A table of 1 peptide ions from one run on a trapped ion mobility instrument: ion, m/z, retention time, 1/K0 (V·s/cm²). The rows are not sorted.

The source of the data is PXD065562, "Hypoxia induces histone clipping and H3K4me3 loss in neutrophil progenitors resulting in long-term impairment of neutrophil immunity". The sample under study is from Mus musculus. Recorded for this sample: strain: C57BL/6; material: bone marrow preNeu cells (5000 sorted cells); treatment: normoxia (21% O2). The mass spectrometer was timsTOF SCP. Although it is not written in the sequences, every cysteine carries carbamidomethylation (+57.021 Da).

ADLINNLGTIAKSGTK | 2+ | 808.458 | 19.5 min | 1.178